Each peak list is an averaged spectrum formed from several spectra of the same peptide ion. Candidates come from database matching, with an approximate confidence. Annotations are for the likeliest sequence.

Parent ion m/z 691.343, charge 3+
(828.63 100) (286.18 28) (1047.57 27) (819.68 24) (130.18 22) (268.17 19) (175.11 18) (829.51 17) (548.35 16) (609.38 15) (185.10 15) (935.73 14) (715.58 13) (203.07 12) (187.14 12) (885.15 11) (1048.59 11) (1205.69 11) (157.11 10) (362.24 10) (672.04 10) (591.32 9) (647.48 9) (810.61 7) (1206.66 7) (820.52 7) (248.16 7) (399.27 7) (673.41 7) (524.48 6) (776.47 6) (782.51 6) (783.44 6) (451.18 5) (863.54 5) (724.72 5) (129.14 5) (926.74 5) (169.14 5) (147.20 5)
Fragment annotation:
- 147.20: y1 +K
- 248.16: y2 +T
- 362.24: y3 +N
- 548.35: y5 +SV
- 647.48: y6 +V
- 776.47: y7 +E
- 863.54: y8 +S
- 1047.57: y10 +PS
- 524.48: y10++
- 1205.69: y12 +GT
- 672.04: y13++ +H
- 715.58: y14++ +S
- 828.63: y16++ +PE
- 885.15: y17++ +I
- 935.73: y18++ +T
- 203.07: b2 +TT
- 129.14: y1-H2O
- 130.18: y1-NH3
- 819.68: y16-H2O++
- 926.74: y18-H2O++
- 185.10: b2-H2O
- 286.18: b3-H2O
- 399.27: b4-H2O
- 175.11: a2
- 1048.59: y10 isotope
- 1206.66: y12 isotope
Candidate: TTTIPESHGTPSSEVSVNTK
Chance of being right: 0.99
Runners-up: none close
Theoretical neutral mass: 2071.0069 Da
Share of listed intensity explained: 76%
Backbone bonds with an ion: 14 of 19
Stretches of unproven order: P5-E6, G9-T10, P11-S12, S16-V17

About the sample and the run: The sample was obtained from Zea mays. Dissociation method: HCD. Fragment tolerance: 0.5 m/z.